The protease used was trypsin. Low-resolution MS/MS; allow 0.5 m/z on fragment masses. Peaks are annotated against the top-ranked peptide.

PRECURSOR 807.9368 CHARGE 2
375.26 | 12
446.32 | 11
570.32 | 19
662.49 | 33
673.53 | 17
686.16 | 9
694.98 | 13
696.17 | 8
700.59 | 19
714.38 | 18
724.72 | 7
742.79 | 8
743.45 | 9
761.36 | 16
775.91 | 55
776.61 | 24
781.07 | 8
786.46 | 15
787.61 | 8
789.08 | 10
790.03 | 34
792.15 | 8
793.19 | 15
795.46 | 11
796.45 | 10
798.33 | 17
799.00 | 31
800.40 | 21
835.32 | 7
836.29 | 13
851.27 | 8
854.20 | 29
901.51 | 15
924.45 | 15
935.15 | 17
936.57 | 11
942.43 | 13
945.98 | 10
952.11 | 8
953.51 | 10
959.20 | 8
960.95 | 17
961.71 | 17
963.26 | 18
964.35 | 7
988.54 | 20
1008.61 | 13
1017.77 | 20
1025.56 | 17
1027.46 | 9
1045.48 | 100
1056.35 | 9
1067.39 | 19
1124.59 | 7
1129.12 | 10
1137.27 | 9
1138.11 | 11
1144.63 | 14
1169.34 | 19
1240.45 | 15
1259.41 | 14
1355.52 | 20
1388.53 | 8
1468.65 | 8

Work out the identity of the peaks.
- y10, 1045.48
- precursor-18^2+, 799.00
- y9, 988.54
- b5, 570.32
- b7, 714.38
- y6, 673.53
- y8, 901.51
- y7, 786.46
- b9-18, 924.45
- y11, 1144.63
- y13^2+, 694.98
- b9, 942.43
- y3, 375.26
- y4, 446.32
- y7 13C, 787.61
- b14, 1468.65

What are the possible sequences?
LLEDVGSDLNIADLK, probability 99%

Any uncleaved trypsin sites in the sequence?
It has none.

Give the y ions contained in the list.
y3, y4, y6, y7, y8, y9, y10, y11 and y13.

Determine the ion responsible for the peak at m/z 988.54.
The peak at m/z 988.54 is assigned to y9, which represents the last 9 residues (SDLNIADLK), charge 1+.

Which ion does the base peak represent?
Peak m/z 1045.48 -> y10: the last 10 residues (GSDLNIADLK), charge 1+.